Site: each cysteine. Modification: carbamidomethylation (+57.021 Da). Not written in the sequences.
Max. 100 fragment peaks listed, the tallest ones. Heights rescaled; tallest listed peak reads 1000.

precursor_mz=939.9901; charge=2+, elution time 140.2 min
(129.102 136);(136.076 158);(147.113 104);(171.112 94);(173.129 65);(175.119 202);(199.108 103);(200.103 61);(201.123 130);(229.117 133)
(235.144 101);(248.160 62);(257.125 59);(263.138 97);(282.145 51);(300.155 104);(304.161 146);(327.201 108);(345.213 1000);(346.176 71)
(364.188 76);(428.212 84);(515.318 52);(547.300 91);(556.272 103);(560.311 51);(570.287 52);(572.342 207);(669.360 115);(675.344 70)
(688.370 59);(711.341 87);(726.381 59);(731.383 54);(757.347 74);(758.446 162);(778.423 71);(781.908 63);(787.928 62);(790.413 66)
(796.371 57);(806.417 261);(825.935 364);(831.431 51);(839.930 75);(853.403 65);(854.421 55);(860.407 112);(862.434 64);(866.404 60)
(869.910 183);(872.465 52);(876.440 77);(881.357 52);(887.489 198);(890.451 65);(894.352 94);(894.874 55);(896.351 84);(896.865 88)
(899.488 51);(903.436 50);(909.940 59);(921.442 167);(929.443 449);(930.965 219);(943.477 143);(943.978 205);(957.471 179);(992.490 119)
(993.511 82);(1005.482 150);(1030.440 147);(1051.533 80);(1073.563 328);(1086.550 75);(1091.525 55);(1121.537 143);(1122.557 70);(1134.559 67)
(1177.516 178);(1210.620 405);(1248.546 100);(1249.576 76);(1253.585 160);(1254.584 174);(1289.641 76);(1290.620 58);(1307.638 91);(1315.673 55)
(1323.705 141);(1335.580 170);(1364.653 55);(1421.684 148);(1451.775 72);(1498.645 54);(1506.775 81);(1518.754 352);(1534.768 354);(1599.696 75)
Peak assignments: {"y1+ +K": 147.11, "y2+ +T": 248.16, "y3+ +P": 345.21, "y5+ +GL": 515.32, "y6+ +G": 572.34, "y8+ +SV": 758.45, "y9+ +E": 887.49, "y10+ +W": 1073.56, "y11+ +H": 1210.62, "y12+ +L": 1323.71, "y13+ +Q": 1451.78, "y13++": 726.38, "y14++ +Q": 790.41, "y15++ +A": 825.94, "y16++ +E": 890.45, "b2+ +VE": 229.12, "b3+ +A": 300.16, "b4+ +Q": 428.21, "b5+ +Q": 556.27, "b6+ +L": 669.36, "b7+ +H": 806.42, "b8+ +W": 992.49, "b9+ +E": 1121.54, "b11+ +SV": 1307.64, "b12+ +G": 1364.65, "b13+ +G": 1421.68, "b13++": 711.34, "b14+ +L": 1534.77, "y1-H2O+": 129.10, "y3-H2O+": 327.20, "y14-NH3++": 781.91, "b3-H2O+": 282.15, "b11-H2O+": 1289.64, "b11-NH3+": 1290.62, "a2+": 201.12, "a7+": 778.42, "a14+": 1506.78, "internal GL": 171.11, "internal PT": 199.11, "internal AQ": 200.10, "internal QQ": 257.13}
Proposed peptide: VEAQQLHWESVGGLPTK
ID confidence: 0.99
Modified residues: none
Formula: C84H131N23O26
Monoisotopic mass: 1877.9636 Da
Precursor mass error: +1.1 ppm
Share of listed intensity explained: 49%
Bond coverage: 15 of 16
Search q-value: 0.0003
Neutral mass: 1877.966 Da
Order not shown by the fragments: S10-V11

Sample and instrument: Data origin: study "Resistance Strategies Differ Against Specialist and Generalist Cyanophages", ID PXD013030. Protease for the digest: trypsin. MS/MS on Q Exactive, fragmentation by HCD.